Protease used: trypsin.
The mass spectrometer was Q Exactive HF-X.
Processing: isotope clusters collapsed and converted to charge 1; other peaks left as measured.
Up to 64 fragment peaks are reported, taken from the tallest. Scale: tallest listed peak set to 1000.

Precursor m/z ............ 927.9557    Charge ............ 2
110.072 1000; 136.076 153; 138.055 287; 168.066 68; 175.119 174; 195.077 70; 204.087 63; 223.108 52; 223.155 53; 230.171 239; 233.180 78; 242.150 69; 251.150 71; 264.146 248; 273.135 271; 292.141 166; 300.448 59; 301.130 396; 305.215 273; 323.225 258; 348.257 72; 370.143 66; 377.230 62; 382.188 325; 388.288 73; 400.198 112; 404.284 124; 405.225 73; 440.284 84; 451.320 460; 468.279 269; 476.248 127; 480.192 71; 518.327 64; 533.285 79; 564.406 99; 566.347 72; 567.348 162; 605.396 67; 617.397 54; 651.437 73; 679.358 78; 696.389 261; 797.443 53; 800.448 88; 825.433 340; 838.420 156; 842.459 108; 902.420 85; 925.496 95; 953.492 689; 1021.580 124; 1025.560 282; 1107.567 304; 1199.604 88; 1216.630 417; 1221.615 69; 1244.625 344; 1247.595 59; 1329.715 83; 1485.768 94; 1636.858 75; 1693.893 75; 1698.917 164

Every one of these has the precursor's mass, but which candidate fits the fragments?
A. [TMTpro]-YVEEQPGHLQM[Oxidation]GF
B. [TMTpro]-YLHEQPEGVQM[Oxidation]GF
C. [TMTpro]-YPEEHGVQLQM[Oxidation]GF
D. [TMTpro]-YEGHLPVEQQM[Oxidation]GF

It's A: [TMTpro]-YVEEQPGHLQM[Oxidation]GF. Matched ions (b and y): 12 for A, 5 for B, 7 for C and 5 for D.

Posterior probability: 99%
Ions assigned:
110.072,immonium H
136.076,immonium Y
223.108,y2
292.141,internal-PGH
305.215,intact tag
370.143,y3
405.225,internal-PGHL
440.284,a1
468.279,b1
480.192,y4-H2O
533.285,internal-PGHLQ
567.348,b2
679.358,b9++
696.389,b3
797.443,a4
825.433,b4
838.420,y8-CH4SO
902.420,y8
925.496,a5
953.492,b5
1107.567,b7
1216.630,a8
1244.625,b8
1485.768,b10